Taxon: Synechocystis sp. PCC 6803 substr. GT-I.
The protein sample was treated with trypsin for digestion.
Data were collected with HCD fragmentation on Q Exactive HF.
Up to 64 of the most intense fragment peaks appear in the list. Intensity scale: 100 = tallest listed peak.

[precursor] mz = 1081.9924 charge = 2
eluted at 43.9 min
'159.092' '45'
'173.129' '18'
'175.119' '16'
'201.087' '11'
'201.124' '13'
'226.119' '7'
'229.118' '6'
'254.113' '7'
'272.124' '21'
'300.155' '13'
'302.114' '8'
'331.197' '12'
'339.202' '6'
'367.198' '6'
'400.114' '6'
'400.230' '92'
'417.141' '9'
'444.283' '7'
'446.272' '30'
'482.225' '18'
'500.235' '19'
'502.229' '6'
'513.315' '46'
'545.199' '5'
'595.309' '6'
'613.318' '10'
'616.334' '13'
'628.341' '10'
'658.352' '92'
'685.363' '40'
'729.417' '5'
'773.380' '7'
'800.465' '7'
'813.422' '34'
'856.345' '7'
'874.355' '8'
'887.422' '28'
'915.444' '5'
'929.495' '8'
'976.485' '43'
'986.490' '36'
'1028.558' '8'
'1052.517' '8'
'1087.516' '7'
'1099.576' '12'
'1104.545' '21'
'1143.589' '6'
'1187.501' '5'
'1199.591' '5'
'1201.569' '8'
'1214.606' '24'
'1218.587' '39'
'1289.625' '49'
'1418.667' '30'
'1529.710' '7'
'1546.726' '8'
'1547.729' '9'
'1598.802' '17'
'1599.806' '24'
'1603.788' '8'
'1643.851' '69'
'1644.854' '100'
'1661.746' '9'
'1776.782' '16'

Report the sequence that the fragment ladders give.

From precursor m/z 1081.9924 and charge 2+, the neutral mass comes to 2161.970 Da.

From a start of water plus a proton (19.018), the y ions read from the C-terminal end:
y1 175.119: +156.101 = R
y3 400.230: +225.111 = a mass that would fit P + Q
y4 513.315: +113.085 = L/I
y5 628.341: +115.026 = D
y6 685.363: +57.022 = G
y7 813.422: +128.059 = Q
y8 976.485: +163.063 = Y
y9 1104.545: +128.060 = Q
y10 1218.587: +114.042 = N
y11 1289.625: +71.038 = A
y12 1418.667: +129.042 = E
y13 1546.726: +128.059 = Q
y14 1661.746: +115.020 = D
y15 1776.782: +115.036 = D
How far from the last y ion to MH+? 386.20 = residues not identified by this step

We read the b series from the N-terminus, starting from a proton (1.007):
b2 201.124: +200.117 = a mass that would fit L/I + S, or T + V
b4 502.229: +301.105 = a mass that would fit D + W
b? 874.355: +372.126 = residues not identified by this step
b? 1187.501: +313.146 = residues not identified by this step

Across the two ladders, b 201.124 to the complement of y 1776.782: 186.08 = W

Sequence with mass gaps: [200.117 Da]WDDQEANQYQGDL[225.111 Da]R. L = Leu or Ile.

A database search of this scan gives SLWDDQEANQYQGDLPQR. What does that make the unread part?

200.117 = SL (calculated 200.116)
225.111 = PQ (calculated 225.111)
The peptide's calculated mass is 2161.966 Da.

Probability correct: 99%
Peaks accounted for:
  175.119 y1
  400.230 y3
  513.315 y4
  628.341 y5
  685.363 y6
  813.422 y7
  976.485 y8
  1104.545 y9
  1218.587 y10
  1289.625 y11
  1418.667 y12
  1546.726 y13
  1661.746 y14
  1776.782 y15
  201.124 b2
  502.229 b4
  874.355 b7
  1187.501 b10
  1087.516 y9-NH3
  1201.569 y10-NH3
  1529.710 y13-NH3
  856.345 b7-H2O
  173.129 a2
  201.087 internal EA
  226.119 internal PQ
  229.118 internal DL
  302.114 internal WD
  339.202 internal LPQ
  417.141 internal WDD
  545.199 internal WDDQ
  159.092 imm. W
  1547.729 y13 iso1